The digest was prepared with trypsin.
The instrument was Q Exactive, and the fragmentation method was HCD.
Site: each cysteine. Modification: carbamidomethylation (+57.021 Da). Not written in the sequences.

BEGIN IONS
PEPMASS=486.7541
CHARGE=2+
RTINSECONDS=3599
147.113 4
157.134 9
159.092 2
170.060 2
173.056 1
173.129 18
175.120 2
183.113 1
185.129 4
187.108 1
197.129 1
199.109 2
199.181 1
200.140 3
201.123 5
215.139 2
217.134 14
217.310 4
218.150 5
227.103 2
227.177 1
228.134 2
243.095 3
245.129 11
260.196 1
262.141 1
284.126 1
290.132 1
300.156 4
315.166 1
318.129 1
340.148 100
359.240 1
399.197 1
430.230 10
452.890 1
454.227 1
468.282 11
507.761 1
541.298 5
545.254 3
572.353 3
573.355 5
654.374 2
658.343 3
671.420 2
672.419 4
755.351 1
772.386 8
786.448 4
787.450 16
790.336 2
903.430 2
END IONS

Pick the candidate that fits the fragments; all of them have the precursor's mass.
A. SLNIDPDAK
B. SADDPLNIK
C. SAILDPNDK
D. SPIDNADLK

Answer: A

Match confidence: 99%
Labelled peaks: 147.113 is y1 | 218.150 is y2 | 430.230 is y4 | 545.254 is y5 | 658.343 is y6 | 772.386 is y7 | 201.123 is b2 | 315.166 is b3 | 755.351 is b7 | 200.140 is y2-H2O | 183.113 is b2-H2O | 173.129 is a2 | 284.126 is internal PDA